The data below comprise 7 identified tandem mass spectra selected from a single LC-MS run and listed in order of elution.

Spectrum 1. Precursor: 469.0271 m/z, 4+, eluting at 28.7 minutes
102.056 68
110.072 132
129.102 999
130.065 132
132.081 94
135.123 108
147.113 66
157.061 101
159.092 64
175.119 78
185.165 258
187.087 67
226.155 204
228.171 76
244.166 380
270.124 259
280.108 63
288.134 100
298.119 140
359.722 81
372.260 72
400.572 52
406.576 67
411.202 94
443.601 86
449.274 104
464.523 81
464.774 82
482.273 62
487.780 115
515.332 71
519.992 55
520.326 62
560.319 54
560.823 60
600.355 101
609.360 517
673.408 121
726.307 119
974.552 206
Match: EWLVKPIRDQHVKPK
Reliability: 99%
Marked peaks:
y1-H2O+	129.102
y10++	609.360
y2+	244.166
y2-H2O+	226.155
b2-H2O+	298.119
Imm-H	110.072
y11++	673.408
y11+++	449.274
y10-H2O++	600.355
a2+	288.134
b3-H2O+	411.202
precursor-NH3++++	464.774
precursor-H2O++++	464.523
int VK	228.171
y3+	372.260
a1+	102.056
y10+++	406.576
y1+	147.113
Imm-W	159.092
int PIRD	482.273
y13+++ iso1	520.326
b9-H2O++ iso1	560.823
y13+++	519.992
b9-H2O++	560.319

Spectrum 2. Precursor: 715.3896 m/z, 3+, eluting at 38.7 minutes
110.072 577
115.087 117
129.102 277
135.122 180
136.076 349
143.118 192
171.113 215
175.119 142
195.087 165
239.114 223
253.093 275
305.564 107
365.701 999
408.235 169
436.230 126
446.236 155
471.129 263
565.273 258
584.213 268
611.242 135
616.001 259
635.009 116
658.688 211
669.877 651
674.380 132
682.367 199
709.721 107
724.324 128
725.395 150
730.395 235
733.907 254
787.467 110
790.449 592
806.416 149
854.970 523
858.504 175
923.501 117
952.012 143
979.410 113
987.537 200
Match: VAAGHELQPLAIVDQRPSSR
Reliability: 99%
Marked peaks:
y6++	365.701
y12++	669.877
y14++	790.449
Imm-H	110.072
y15++	854.970
b6+	565.273
y13++	733.907
y6+	730.395
b2+	171.113
y18+++	658.688
y18++	987.537
y19+++	682.367
a2+	143.118
a5+	408.235
int GH	195.087
y4+	446.236
y13-NH3++	725.395
b8+	806.416
y17++	952.012
y1+	175.119
b5+	436.230
y16++	923.501
y17+++	635.009
precursor-NH3+++	709.721

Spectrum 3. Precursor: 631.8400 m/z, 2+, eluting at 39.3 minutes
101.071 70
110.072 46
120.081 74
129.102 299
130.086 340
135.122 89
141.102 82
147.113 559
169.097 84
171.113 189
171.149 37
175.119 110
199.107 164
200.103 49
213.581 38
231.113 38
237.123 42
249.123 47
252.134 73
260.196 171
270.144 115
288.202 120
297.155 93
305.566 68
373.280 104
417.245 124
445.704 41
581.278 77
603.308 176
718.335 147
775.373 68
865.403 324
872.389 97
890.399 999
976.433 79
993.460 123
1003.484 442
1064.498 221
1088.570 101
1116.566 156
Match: EFNRVEDIIK
Reliability: 90%
Marked peaks:
b7+	890.399
y1+	147.113
b8+	1003.484
y1-NH3+	130.086
y1-H2O+	129.102
y2+	260.196
b9+	1116.566
y3+	373.280
a9+	1088.570
b7-H2O+	872.389
Imm-F	120.081
b6+	775.373
a2+	249.123
b7++	445.704

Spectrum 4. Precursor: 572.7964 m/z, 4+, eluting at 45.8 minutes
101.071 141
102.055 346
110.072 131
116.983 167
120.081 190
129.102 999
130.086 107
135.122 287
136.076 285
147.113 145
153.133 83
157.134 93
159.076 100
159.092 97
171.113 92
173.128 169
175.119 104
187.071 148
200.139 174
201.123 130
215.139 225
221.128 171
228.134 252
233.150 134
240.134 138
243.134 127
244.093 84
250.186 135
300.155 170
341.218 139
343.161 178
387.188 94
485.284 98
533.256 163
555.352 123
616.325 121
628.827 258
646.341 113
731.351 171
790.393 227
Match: AKTKLEQQVDDLEGSLEQEK
Reliability: 90%
Marked peaks:
y1-H2O+	129.102
Imm-E	102.055
b11++	628.827
y7+	790.393
b2+	200.139
y4+	533.256
y1+	147.113
Imm-Q	101.071
y5+	646.341
y1-NH3+	130.086
y3-NH3+	387.188

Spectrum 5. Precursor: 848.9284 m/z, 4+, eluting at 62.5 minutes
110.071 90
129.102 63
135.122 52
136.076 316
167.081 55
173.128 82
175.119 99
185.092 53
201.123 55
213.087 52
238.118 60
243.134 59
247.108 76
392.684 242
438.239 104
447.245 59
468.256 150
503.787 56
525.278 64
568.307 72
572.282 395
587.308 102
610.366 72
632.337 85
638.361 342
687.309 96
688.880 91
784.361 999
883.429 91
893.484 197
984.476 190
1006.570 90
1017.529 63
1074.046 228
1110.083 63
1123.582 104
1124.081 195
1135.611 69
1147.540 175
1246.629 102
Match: RVPDGLPSALEQLYLEHNNVYTVPDSYFR
Reliability: 99%
Marked peaks:
y6+	784.361
y4+	572.282
b6+	638.361
Imm-Y	136.076
y6++	392.684
b19++	1074.046
b9+	893.484
b20++ iso1	1124.081
y8+	984.476
y9+	1147.540
b4+	468.256
b20++	1123.582
b9-H2O++	438.239
y1+	175.119
y5+	687.309
b13++	688.880
y7+	883.429
b10+	1006.570
Imm-H	110.071
b12++	632.337
int TV-CO	173.128
a6+	610.366
b11++	568.307
b11+	1135.611
b5+	525.278
b9++	447.245
int LE	243.134
b10++	503.787
int PS-H2O	167.081
int TV	201.123
int PS	185.092
int PD	213.087

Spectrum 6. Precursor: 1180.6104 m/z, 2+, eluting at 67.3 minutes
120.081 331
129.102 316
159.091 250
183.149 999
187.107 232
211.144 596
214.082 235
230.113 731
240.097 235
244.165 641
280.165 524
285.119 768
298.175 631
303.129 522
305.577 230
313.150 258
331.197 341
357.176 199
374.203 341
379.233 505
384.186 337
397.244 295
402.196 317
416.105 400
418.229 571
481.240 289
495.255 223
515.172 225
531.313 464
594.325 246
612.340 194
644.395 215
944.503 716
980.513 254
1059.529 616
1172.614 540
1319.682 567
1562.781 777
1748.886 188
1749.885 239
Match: VSGSAPISVGWFLDGNEIISSPK
Reliability: 99%
Marked peaks:
int PI-CO	183.149
y14+	1562.781
y9+	944.503
y2+	244.165
int PIS	298.175
y10+	1059.529
int PI	211.144
y4+	418.229
y12+	1319.682
y11+	1172.614
int PIS-H2O	280.165
int SGSA	303.129
y5+	531.313
a5+	374.203
y3+	331.197
b5-H2O+	384.186
Imm-F	120.081
b5+	402.196
y1-H2O+	129.102
int PISV	397.244
b6-H2O+	481.240
b4-H2O+	313.150
Imm-W	159.091
b7-H2O+	594.325
y16+ iso1	1749.885
b2+	187.107
y6+	644.395
int NEI	357.176
b7+	612.340
y16+	1748.886

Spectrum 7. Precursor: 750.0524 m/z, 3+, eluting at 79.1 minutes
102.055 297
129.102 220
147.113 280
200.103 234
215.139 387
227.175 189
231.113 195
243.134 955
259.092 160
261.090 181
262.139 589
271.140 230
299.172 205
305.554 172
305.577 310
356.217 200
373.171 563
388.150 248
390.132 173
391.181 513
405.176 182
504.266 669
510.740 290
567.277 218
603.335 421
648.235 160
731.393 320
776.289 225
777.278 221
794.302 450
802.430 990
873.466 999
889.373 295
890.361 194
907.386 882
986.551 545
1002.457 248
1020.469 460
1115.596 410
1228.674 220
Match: QFEMEELILELAAQVLEDK
Reliability: 99%
Marked peaks:
y8+	873.466
y7+	802.430
int EL	243.134
b7+	907.386
y4+	504.266
y2+	262.139
y3-H2O+	373.171
y9+	986.551
y3+	391.181
b8+	1020.469
b6+	794.302
y5+	603.335
y10+	1115.596
int EL-CO	215.139
y6+	731.393
Imm-E	102.055
b7-H2O+	889.373
y1+	147.113
b3-NH3+	388.150
b8-H2O+	1002.457
int AQ	200.103
int AAQ	271.140
b6-H2O+	776.289
b6-NH3+	777.278
y11+	1228.674
y1-H2O+	129.102
int AQV	299.172
int ELI	356.217
b7-NH3+	890.361
int LI	227.175
b3+	405.176
int EM	261.090
int EME	390.132
b5-NH3+	648.235
int EE	259.092

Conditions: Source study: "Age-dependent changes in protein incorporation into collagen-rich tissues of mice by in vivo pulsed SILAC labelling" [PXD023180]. The sample originates from Mus musculus. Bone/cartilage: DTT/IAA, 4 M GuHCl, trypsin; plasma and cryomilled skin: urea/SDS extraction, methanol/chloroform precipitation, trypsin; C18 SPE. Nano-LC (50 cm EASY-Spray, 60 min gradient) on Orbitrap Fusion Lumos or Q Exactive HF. Experimental condition: treatment: pulsed SILAC heavy lysine diet. Digestion of the proteins employed trypsin. Tandem mass spectra were obtained by HCD.